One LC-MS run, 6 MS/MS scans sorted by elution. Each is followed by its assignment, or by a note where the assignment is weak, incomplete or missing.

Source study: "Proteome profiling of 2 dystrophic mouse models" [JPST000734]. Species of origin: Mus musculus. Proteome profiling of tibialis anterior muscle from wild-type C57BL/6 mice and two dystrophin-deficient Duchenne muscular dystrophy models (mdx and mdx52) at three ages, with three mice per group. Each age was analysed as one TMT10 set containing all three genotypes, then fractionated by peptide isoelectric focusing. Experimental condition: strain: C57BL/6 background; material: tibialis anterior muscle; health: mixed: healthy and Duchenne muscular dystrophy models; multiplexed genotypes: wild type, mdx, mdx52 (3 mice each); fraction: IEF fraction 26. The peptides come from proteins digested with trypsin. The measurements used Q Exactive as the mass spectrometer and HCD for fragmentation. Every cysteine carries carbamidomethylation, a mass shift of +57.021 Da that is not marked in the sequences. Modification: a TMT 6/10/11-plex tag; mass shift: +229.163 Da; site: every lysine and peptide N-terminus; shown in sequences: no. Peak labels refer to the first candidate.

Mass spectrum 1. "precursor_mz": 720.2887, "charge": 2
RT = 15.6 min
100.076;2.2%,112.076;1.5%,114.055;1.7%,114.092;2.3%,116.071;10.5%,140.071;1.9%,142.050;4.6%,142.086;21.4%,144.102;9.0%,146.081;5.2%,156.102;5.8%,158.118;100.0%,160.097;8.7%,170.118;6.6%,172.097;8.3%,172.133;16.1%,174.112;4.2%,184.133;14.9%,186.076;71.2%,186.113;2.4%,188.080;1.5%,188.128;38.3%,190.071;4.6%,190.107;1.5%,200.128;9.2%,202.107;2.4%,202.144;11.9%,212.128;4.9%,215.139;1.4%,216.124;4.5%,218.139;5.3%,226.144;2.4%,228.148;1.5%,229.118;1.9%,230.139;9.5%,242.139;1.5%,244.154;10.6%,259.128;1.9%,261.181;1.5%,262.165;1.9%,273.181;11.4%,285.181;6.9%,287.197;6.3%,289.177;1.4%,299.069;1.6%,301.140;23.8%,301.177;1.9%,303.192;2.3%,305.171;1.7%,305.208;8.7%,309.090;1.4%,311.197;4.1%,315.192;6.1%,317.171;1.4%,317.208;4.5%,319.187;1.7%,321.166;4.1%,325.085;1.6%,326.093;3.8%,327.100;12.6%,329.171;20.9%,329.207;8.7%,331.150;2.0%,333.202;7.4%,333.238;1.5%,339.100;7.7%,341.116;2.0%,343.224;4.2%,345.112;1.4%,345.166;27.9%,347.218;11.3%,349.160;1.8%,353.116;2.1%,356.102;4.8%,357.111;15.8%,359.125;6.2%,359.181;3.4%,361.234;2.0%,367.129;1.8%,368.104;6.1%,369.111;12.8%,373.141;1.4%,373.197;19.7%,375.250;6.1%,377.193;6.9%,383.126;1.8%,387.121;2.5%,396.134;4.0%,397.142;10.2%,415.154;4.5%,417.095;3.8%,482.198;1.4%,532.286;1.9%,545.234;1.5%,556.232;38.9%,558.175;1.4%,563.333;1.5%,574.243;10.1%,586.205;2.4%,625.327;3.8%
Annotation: no ion series assigned
First choice: not identified
Precursor neutral mass: 1438.563 Da

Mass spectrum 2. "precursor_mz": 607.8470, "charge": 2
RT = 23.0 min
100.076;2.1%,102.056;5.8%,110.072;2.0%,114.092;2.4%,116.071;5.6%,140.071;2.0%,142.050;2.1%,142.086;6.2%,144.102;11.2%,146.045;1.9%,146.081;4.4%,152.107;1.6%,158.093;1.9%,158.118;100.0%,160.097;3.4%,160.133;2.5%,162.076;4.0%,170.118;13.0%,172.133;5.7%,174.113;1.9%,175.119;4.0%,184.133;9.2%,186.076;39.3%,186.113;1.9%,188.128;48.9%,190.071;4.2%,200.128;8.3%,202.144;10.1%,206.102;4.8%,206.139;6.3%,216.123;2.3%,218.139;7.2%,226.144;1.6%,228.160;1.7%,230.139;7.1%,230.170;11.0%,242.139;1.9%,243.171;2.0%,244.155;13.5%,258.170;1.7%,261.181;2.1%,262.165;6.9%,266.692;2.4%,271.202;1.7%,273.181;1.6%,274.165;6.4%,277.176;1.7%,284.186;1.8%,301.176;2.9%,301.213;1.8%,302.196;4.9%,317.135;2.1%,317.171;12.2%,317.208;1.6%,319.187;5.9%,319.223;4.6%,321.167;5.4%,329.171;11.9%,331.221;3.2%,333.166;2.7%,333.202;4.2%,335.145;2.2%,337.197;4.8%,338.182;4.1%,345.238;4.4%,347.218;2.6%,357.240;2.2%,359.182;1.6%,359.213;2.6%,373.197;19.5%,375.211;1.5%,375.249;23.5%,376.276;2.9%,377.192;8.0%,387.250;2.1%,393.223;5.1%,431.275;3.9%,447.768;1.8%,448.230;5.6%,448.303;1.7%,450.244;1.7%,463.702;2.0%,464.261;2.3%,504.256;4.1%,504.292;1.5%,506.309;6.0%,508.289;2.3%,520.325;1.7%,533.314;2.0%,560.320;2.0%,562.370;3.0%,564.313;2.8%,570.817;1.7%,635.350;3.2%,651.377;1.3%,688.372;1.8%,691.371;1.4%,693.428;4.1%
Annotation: no ion series assigned
First choice: unassigned
Precursor neutral mass: 1213.679 Da

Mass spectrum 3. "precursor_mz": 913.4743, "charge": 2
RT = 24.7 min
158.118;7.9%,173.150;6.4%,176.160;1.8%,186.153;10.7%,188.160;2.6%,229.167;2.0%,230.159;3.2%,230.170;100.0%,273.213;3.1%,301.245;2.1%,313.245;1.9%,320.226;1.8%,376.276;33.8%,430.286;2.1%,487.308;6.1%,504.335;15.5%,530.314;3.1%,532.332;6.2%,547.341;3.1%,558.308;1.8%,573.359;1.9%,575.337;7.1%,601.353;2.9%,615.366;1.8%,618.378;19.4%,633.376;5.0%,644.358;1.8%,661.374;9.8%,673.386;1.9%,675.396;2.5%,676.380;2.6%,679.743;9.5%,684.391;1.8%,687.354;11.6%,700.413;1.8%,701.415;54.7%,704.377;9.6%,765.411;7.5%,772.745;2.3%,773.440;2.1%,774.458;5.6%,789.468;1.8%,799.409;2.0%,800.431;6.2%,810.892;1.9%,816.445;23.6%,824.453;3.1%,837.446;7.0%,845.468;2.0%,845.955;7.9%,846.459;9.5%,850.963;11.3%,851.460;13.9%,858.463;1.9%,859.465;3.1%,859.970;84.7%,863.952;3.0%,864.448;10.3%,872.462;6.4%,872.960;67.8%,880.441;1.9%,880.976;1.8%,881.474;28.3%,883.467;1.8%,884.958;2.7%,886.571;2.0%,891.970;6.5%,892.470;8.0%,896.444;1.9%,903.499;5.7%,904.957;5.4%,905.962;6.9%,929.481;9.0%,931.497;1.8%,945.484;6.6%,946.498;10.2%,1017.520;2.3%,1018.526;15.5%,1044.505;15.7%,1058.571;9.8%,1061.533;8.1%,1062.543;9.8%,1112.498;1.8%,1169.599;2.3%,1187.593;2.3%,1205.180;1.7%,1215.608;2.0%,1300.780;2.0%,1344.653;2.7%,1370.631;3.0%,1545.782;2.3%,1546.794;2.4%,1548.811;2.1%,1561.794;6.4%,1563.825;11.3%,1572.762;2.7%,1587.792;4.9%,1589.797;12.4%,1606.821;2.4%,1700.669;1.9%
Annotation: no ion series assigned
First choice: unassigned
Precursor neutral mass: 1824.934 Da

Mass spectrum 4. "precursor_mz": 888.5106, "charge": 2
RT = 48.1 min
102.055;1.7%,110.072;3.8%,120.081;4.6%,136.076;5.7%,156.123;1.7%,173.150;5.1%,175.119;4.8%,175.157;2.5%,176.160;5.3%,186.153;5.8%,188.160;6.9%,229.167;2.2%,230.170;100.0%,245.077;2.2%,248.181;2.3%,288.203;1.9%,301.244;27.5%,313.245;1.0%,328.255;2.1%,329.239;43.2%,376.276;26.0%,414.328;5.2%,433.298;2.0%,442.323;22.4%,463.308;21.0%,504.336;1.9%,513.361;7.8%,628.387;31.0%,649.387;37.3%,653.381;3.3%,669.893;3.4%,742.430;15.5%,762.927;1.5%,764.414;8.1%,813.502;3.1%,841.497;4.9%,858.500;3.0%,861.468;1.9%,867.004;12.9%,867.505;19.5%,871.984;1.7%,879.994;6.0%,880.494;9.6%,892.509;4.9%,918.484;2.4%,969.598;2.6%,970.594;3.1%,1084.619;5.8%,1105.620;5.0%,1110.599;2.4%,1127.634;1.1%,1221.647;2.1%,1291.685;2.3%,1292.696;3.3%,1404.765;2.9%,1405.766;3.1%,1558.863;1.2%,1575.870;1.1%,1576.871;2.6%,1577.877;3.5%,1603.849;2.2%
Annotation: no ion series assigned
First choice: no confident match
Precursor neutral mass: 1775.007 Da

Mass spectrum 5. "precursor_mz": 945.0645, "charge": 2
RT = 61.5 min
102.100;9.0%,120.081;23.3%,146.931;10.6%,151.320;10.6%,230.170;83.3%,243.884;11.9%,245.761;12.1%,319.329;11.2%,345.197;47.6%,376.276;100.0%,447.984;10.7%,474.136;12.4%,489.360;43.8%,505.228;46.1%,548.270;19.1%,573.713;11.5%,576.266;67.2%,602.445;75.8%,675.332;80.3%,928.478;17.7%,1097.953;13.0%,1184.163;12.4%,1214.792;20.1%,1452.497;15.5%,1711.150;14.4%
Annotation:
376.276  y1+
489.360  y2+
602.445  y3+
1214.792  y9+
345.197  b1+
505.228  b2+
576.266  b3+
675.332  b4+
928.478  b7-H2O+
548.270  a3+
230.170  tag ion
First choice: DCAVLSAILDLIK (probable, 95%)
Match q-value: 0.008
Precursor neutral mass: 1888.114 Da
Order not fixed by the main ion series: L5-D10

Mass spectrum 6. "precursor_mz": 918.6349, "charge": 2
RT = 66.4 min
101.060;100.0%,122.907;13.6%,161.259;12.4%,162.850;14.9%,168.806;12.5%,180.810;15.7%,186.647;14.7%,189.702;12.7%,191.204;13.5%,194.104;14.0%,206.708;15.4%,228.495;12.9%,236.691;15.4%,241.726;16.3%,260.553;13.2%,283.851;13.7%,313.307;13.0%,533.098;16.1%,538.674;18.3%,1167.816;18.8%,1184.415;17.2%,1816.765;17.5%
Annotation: no ion series assigned
First choice: no confident match
Precursor neutral mass: 1835.255 Da